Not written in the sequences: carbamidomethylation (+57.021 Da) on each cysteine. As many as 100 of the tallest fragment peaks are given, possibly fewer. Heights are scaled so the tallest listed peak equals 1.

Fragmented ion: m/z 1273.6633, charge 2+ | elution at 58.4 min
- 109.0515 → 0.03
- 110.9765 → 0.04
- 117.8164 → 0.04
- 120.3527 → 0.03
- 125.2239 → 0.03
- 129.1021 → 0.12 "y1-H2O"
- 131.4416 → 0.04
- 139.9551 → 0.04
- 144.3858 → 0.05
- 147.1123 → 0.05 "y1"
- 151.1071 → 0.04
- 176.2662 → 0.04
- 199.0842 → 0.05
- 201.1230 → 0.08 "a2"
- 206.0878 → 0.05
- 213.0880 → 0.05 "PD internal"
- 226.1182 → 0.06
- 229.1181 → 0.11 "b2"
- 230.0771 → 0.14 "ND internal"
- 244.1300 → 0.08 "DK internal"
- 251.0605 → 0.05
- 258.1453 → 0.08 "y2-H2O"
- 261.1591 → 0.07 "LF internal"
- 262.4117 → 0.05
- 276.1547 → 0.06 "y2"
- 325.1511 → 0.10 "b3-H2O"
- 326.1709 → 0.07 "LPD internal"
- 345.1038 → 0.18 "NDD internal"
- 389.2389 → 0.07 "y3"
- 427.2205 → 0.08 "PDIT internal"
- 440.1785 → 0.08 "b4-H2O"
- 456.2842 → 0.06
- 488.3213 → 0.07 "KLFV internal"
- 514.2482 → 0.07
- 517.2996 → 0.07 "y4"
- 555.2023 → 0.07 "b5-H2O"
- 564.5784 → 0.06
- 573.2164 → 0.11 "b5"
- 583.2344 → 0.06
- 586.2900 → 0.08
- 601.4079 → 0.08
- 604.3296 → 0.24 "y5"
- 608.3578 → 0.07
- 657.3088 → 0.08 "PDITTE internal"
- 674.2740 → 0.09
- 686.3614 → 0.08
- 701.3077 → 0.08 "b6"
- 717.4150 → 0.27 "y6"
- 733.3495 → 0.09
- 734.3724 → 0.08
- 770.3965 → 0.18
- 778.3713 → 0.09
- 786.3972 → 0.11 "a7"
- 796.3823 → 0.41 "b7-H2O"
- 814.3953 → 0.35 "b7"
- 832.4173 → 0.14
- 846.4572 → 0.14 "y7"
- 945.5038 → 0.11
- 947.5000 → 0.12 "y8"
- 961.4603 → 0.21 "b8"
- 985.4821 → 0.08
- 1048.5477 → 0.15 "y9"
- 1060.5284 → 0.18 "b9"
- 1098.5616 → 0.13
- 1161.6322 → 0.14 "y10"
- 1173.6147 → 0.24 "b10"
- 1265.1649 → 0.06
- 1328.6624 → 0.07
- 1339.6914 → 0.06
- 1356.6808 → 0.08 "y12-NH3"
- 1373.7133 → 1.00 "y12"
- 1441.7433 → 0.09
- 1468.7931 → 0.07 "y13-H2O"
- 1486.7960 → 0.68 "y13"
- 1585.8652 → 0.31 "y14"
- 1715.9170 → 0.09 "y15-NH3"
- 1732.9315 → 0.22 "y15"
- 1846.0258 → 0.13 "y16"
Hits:
- EVNDDKLFVLPDITTELSQLEK, 99%
Chemical formula: C113H184N26O40 | Backbone bonds with an ion: 17 of 21 | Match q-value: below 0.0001 | Protein's organism: Prevotella intermedia | Measured neutral mass: 2545.312 Da | Order taken from the database: E1-V2, N3-D5, P11-D12

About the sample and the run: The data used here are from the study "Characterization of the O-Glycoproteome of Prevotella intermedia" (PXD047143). organism=Prevotella intermedia ATCC 25611 = DSM 20706. The sample: strain: ATCC 25611. Enzyme: trypsin. MS used: Orbitrap Fusion Lumos.